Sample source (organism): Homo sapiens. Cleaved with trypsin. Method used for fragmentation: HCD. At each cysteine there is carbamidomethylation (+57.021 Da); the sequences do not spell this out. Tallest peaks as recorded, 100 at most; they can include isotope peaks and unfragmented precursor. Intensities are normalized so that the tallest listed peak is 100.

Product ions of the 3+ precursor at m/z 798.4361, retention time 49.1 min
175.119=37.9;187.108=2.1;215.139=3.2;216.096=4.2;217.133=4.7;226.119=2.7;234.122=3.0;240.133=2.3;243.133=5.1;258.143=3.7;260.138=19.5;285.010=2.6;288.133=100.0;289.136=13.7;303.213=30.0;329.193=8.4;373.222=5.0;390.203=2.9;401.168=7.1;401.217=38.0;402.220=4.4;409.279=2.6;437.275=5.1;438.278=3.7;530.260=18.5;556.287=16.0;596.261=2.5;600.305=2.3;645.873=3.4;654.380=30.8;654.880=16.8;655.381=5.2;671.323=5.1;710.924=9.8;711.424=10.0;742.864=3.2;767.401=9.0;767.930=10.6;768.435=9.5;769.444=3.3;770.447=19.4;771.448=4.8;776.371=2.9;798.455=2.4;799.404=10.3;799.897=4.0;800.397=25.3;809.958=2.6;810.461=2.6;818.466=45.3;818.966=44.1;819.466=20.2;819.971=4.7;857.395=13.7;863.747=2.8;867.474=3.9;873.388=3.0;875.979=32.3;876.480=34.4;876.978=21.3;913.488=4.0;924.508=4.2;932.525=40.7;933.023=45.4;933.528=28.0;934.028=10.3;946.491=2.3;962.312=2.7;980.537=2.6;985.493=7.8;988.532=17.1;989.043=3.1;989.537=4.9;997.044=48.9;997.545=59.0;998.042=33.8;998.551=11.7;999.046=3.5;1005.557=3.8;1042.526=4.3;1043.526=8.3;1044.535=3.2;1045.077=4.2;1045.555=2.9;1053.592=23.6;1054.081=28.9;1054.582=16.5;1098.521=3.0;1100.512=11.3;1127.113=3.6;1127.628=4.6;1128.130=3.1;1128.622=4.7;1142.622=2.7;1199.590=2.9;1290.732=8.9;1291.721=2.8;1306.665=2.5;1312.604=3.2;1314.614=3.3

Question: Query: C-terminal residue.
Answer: Residue: arginine (R).

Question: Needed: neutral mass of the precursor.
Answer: The value is 2392.286 Da, the product of (m/z − 1.00728) and 3.

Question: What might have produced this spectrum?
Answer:
* [Carbamyl]-PFLELDTNLPANRVPAGLEKR, very high

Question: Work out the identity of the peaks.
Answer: 175.119: y1; 215.139: internal-LE-CO; 216.096: internal-TN; 226.119: internal-PAG; 240.133: internal-EK-H2O; 243.133: internal-LE; 258.143: internal-EK; 260.138: a2; 288.133: b2; 289.136: b2 13C; 303.213: y2; 373.222: a3; 390.203: internal-FLE; 401.217: b3; 402.220: b3 13C; 530.260: b4; 654.380: y12++; 654.880: y12++ 13C; 655.381: y12++ 13C2; 710.924: y13++; 711.424: y13++ 13C; 770.447: y7; 771.448: y7 13C; 809.958: y15-NH3++; 810.461: y15-NH3++ 13C; 818.466: y15++; 818.966: y15++ 13C; 819.466: y15++ 13C2; 819.971: y15++ 13C3; 867.474: y16-NH3++; 875.979: y16++; 876.480: y16++ 13C; 876.978: y16++ 13C2; 932.525: y17++; 933.023: y17++ 13C; 933.528: y17++ 13C2; 934.028: y17++ 13C3; 988.532: y18-NH3++; 997.044: y18++; 997.545: y18++ 13C; 998.042: y18++ 13C2; 998.551: y18++ 13C3; 1045.077: y19-NH3++; 1053.592: y19++; 1127.113: y20++; 1290.732: y12-NH3